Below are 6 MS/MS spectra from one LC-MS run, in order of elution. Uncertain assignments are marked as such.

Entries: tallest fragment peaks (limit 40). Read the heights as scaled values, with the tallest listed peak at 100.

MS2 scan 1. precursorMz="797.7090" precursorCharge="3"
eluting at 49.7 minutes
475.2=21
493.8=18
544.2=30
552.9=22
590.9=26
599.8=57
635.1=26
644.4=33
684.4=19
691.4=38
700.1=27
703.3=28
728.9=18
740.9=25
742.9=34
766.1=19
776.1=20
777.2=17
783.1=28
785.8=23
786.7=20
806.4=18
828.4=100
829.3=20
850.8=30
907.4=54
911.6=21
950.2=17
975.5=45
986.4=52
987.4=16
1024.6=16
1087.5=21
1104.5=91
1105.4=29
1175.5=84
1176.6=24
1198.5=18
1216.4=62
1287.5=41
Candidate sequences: not identified

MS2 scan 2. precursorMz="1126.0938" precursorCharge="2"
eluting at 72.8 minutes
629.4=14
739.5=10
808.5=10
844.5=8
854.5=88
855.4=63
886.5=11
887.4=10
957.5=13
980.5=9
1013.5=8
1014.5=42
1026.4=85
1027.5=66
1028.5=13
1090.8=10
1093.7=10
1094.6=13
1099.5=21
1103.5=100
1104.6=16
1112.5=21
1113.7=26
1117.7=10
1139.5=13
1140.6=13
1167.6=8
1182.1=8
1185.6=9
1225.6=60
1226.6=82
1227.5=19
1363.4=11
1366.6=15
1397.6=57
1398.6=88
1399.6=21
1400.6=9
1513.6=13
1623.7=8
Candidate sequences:
  [TMT6plex]-GPT[Formyl]LLDGDLPEQENVLQR [35%]
  none of these [65%]
Fragment ions: b6 854.5, b8 1026.4, b8 M+1 1027.5, y10 1225.6, y12 1397.6, y9 1112.5, y5 629.4, b9 1139.5, y7 886.5, b5 739.5

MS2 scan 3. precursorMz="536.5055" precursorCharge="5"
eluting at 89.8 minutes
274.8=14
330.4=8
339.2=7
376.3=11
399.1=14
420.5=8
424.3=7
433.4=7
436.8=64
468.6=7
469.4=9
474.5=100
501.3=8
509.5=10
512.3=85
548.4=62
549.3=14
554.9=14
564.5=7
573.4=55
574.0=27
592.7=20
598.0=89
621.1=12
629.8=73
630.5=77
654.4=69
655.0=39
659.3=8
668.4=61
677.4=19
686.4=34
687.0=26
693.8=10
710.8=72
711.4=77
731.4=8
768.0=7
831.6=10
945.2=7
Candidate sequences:
  [TMT6plex]-GHLDNISNNLLIGAINIEN[Deamidated]GK[TMT6plex] [98%]
Calculated mass: 2677.4805 Da
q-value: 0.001
Fragment ions: b9++ 598.0, y10++ 629.8, b11++ 710.8, b10++ 654.4, y3 548.4, y9++ 573.4, y11++ 686.4, y4 677.4, y3 M+1 549.3, y3++ 274.8, y10-H2O++ 621.1, y1 376.3, y7++ or a3 509.5, b14++ 831.6, y4-H2O 659.3, b2 424.3, b16++ 945.2, y4++ 339.2, y2 433.4

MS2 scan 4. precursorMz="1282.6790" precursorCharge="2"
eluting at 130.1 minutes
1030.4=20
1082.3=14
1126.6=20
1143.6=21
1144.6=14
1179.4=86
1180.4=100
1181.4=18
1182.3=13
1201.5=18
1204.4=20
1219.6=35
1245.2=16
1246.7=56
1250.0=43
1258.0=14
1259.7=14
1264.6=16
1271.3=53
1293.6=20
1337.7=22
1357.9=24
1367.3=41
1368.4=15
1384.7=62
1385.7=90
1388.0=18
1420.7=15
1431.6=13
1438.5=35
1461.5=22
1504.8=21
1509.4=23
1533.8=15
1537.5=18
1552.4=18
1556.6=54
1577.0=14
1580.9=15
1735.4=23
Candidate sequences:
  [TMT6plex]-TLSLSGNQ[Deamidated]LGALPPQLC[Nethylmaleimide]C[Nethylmaleimide]LR [30%]
  [TMT6plex]-TLSLSGN[Deamidated]QLGALPPQLC[Nethylmaleimide]C[Nethylmaleimide]LR [20%]
  [TMT6plex]-TLSLSGNQLGALPPQLC[Nethylmaleimide]C[Nethylmaleimide]LR at M+1 [10%]
  [TMT6plex]-TLSLSGNQLGALPPQ[Deamidated]LC[Nethylmaleimide]C[Nethylmaleimide]LR [10%]
  none of these [30%]
Fragment ions (first sequence): b12 1385.7, y8 1179.4, b9-H2O 1126.6, b10 1201.5, y11 1420.7, y12 1533.8, y7 1082.3

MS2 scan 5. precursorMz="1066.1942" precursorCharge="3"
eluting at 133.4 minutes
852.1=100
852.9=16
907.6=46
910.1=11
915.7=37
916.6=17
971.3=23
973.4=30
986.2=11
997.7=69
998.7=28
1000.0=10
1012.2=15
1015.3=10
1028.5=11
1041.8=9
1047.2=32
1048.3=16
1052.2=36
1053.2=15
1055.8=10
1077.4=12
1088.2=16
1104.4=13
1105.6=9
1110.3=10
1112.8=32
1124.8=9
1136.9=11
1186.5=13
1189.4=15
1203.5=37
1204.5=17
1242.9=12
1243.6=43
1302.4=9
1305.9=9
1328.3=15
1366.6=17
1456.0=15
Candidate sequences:
  C[Nethylmaleimide]LEAGINFMVYQPTPWEASSDSIK[TMT6plex]R [90%]
Calculated mass: 3195.5572 Da
Fragment ions: y13++ 852.1, y15++ 997.7, y19++ 1243.6, b10 1203.5, y14++ 915.7, y16++ 1047.2, y17++ 1112.8, b8 973.4, b11 1366.6, b10 M+1 1204.5, y21++ 1328.3, b10-NH3 or y18++ 1186.5, b9 1104.4, b9 M+1 1105.6

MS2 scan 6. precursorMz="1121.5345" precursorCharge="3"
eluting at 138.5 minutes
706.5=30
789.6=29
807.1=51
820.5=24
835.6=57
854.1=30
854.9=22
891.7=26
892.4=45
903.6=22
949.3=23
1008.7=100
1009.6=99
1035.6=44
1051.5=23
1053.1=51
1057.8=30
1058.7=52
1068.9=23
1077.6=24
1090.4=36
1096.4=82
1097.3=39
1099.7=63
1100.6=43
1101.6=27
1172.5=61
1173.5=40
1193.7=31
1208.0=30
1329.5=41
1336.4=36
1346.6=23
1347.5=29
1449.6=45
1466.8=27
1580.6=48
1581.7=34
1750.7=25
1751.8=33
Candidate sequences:
  [TMT6plex]-FTLDC[Nethylmaleimide]THPVEDGIMD[Dehydrated]AANFEQFLQER [35%]
  none of these [65%]
Fragment ions: y8 or y19++ 1096.4, b7 1172.5, b12++ 835.6, b11++ 807.1, y13 1580.6, b13++ 892.4, y12 1449.6, b6 1035.6, y22++ 1329.5, b7 M+1 1173.5, b21++ 1336.4, y13 M+1 1581.7, y15 M+1 1751.8, b4 706.5, b19++ 1208.0, y15 1750.7, y6 820.5, y7 949.3

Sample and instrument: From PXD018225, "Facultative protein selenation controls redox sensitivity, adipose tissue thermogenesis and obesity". Sample organism: Mus musculus. Proteins were subjected to digestion with trypsin. Instrument: LTQ Orbitrap Velos, CID. Fragments were measured at unit resolution, so match them within 0.5 m/z.